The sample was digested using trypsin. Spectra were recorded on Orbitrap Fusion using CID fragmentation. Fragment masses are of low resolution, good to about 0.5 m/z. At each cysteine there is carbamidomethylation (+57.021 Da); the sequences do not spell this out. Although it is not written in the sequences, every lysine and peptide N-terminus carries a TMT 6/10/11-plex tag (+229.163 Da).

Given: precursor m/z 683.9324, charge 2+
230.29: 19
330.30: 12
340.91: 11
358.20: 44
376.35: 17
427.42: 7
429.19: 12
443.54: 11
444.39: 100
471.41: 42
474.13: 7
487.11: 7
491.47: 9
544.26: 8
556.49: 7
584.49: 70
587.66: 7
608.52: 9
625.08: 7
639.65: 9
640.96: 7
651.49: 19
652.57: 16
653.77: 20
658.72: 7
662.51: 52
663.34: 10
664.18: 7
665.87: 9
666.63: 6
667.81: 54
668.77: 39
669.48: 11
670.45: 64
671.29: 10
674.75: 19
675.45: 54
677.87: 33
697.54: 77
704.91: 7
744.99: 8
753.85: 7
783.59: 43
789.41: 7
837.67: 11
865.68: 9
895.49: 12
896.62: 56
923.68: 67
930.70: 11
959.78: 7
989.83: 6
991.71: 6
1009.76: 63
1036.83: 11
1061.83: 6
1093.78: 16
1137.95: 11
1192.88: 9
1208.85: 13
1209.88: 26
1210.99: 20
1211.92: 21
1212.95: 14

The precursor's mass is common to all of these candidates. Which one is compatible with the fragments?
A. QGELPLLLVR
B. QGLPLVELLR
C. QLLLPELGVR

Pick C, QLLLPELGVR.

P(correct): 99%
Interpreted peaks: {"y4": 444.39, "b4": 697.54, "b3": 584.49, "b6": 923.68, "y6": 670.45, "y9": 1009.76, "y8": 896.62, "b1": 358.20, "y7": 783.59, "b2": 471.41, "b8": 1093.78, "a1": 330.30, "a2": 443.54, "a4": 669.48, "b7": 1036.83, "y6 13C": 671.29, "b9": 1192.88, "y4-17": 427.42, "y9-18": 991.71}